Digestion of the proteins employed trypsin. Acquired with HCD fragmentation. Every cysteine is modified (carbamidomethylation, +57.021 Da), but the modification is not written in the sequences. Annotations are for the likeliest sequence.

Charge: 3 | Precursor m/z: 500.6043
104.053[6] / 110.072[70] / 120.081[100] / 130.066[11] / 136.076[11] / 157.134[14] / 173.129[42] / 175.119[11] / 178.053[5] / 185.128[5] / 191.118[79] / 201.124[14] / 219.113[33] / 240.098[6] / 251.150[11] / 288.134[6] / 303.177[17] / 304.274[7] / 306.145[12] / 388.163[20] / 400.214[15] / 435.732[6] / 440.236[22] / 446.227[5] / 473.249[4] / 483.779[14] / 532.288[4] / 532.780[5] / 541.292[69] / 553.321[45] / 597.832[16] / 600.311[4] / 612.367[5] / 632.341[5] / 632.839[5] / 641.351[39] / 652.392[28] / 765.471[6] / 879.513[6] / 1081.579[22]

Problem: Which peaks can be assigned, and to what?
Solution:
175.119 y1 +R
303.177 y2 +Q
440.236 y3 +H
553.321 y4 +L
652.392 y5 +V
765.471 y6 +L
879.513 y7 +N
483.779 y8^2 +S
1081.579 y9 +N(deam)
541.292 y9^2
597.832 y10^2 +L
641.351 y11^2 +S
219.113 b2 +AF
306.145 b3 +S
532.288 y9-H2O^2
532.780 y9-NH3^2
632.341 y11-H2O^2
632.839 y11-NH3^2
288.134 b3-H2O
191.118 a2
173.129 internal SL-CO
201.124 internal SL
251.150 internal LH
110.072 imm. H
120.081 imm. F

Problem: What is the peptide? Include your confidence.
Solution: AFSLN(deam)SNLVLHQR (prob. 99%)

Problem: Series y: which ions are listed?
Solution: y1, y2, y3, y4, y5, y6, y7, y8, y9, y10 and y11.

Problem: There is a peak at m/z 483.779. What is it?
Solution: m/z 483.779 is identified as y8^2, representing the last 8 residues (SNLVLHQR), charge 2+.

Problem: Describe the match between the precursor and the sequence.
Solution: The calculated m/z is 500.6037, so the error is +1.2 ppm.

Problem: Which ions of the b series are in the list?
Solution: b2 and b3.